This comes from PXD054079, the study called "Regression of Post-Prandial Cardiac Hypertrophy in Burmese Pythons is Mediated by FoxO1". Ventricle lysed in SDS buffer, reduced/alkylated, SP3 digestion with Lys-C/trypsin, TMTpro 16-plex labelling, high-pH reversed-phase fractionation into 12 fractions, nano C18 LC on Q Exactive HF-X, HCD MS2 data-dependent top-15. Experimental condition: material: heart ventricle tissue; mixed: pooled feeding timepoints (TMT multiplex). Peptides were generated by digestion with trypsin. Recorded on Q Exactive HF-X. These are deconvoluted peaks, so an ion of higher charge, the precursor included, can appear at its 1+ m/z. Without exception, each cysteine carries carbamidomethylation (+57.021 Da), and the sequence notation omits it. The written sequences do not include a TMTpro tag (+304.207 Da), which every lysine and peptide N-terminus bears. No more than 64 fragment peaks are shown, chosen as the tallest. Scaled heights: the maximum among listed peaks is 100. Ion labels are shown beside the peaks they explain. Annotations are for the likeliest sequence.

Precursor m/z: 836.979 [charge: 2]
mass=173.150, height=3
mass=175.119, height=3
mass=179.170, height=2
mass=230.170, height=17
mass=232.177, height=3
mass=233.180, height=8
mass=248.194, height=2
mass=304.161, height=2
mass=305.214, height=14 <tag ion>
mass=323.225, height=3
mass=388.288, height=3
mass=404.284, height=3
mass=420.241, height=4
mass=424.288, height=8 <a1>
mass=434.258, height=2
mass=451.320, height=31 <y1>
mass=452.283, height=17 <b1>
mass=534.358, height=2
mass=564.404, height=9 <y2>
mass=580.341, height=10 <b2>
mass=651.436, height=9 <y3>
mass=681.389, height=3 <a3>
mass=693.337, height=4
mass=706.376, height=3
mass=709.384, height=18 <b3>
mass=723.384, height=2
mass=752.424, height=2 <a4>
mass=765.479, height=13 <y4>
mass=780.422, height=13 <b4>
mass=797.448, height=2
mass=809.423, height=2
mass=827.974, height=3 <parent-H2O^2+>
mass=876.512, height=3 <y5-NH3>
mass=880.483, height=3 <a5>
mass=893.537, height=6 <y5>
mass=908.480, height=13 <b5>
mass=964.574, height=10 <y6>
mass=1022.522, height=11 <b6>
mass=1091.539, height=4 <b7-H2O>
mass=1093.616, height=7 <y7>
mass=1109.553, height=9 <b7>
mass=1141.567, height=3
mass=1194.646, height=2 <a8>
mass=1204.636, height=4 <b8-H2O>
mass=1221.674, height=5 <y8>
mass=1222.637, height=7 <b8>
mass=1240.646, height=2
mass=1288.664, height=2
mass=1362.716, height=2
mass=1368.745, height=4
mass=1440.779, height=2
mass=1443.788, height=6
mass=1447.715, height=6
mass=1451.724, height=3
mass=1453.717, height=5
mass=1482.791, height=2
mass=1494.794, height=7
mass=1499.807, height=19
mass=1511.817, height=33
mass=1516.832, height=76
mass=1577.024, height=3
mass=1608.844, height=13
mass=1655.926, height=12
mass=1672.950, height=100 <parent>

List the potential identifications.
FQEAQNSLK [99%]

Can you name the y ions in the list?
y1, y2, y3, y4, y5, y6, y7 and y8.